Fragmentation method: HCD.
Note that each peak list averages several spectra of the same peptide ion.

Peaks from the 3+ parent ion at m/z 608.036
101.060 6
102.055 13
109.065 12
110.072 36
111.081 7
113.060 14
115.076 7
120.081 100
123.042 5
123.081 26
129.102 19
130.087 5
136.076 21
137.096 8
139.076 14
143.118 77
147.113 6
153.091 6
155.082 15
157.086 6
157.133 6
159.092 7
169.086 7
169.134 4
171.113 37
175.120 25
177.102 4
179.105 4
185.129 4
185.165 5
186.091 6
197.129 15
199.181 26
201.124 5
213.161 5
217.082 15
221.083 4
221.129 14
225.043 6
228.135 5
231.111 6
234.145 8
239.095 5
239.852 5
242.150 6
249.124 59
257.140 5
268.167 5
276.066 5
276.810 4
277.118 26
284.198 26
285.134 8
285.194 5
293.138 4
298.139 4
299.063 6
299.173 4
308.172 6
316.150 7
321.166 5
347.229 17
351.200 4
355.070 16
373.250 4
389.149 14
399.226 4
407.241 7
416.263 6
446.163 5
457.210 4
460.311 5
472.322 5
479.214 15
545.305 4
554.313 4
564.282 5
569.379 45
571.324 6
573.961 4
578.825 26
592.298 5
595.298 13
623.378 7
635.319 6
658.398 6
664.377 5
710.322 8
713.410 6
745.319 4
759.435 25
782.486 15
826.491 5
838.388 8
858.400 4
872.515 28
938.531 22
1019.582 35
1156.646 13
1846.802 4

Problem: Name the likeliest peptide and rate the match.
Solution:
* GILLVGIHFLTLELGAR, probability 99%

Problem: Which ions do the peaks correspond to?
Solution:
ion	m/z
imm F	120.081
a2+	143.118
b2+	171.113
imm H	110.072
y9+	1019.582
y8+	872.515
b3+	284.198
y10++	578.825
y1+	175.120
y7+	759.435
imm E	102.055
y10+	1156.646
internal-VGIH	407.241
y4+	416.263
internal-GIH	308.172
internal-LGA	242.150
y13++	713.410
y6+	658.398
y15++	826.491
y5+	545.305
y4-NH3+	399.226

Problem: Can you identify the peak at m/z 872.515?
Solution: The signal at m/z 872.515 is annotated y8+: the last 8 residues (LTLELGAR), charge 1+.

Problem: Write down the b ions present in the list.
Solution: b2 and b3.

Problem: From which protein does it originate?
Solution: Lipid A biosynthesis lauroyltransferase (lpxL, P0ACV0), residues 125 to 141.